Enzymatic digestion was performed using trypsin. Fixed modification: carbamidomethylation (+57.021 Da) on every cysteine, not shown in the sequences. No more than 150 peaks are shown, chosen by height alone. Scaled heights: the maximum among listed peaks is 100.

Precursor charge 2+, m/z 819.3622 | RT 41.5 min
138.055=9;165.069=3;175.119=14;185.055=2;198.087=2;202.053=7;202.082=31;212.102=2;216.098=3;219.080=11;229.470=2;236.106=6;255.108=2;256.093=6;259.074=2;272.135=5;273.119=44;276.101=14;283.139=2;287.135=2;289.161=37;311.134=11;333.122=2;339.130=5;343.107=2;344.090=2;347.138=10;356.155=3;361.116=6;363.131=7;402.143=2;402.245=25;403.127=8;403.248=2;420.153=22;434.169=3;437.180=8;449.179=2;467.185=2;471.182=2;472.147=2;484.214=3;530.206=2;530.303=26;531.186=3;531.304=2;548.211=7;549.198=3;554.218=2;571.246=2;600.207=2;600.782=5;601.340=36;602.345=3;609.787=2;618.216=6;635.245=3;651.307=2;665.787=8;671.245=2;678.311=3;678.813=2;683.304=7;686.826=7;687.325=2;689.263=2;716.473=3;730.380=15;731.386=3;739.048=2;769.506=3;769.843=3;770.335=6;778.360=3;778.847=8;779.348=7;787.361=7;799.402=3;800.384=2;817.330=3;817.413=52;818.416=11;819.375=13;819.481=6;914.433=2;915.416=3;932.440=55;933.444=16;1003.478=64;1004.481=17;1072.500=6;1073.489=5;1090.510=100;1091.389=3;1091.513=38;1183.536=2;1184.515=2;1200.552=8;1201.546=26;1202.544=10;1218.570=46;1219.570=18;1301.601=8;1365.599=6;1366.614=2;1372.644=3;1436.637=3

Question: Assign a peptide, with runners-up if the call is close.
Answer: SNAM(ox)QSADSEAQINR
Posterior probability: 99%

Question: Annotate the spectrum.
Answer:
y10	1090.510
y9	1003.478
y8	932.440
y7	817.413
y11	1218.570
b3	273.119
y10 isotope	1091.513
y2	289.161
y5	601.340
b2	202.082
y11-NH3	1201.546
y4	530.303
y3	402.245
b4	420.153
y11 isotope	1219.570
y9 isotope	1004.481
y8 isotope	933.444
y6	730.380
int(M(ox)Q)	276.101
y1	175.119
int(AM(ox))	219.080
y7 isotope	818.416
y11-NH3 isotope	1202.544
int(AM(ox)Q)	347.138
y11-H2O	1200.552
y12-CH4SO	1301.601
b4-NH3	403.127
y12++	683.304
b5	548.211
int(M(ox)QS)	363.131
parent-CH4SO++	787.361
b3-NH3	256.093
y10-H2O	1072.500
y12	1365.599
b6-NH3	618.216
y11-H2O++	600.782
y10-NH3	1073.489
y2-NH3	272.135
y13	1436.637
int(QS)	216.098
y5 isotope	602.345
b6	635.245
b4-CH4SO	356.155
y8-NH3	915.416
b5-CH4SO	484.214
b5-NH3	531.186
b11-NH3	1091.389
int(AM(ox)QS)	434.169
y6 isotope	731.386
y13-CH4SO	1372.644
y7-H2O	799.402
b3-H2O	255.108
b6-CH4SO	571.246
y12 isotope	1366.614
y3 isotope	403.248
y11++	609.787
int(NAM(ox))	333.122
y4 isotope	531.304
b2-NH3	185.055
y12-CH4SO++	651.307
b4-H2O	402.143
y8-H2O	914.433
b5-H2O	530.206
int(QSA)	287.135
y7-NH3	800.384
int(QS-H2O)	198.087

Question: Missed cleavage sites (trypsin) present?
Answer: None were missed.

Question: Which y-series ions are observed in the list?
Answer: y1, y2, y3, y4, y5, y6, y7, y8, y9, y10, y11, y12 and y13.

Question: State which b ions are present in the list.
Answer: b2, b3, b4, b5 and b6.

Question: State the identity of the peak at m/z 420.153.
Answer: The peak at m/z 420.153 is the ion b4, which here means the first 4 residues (SNAM), charge 1+.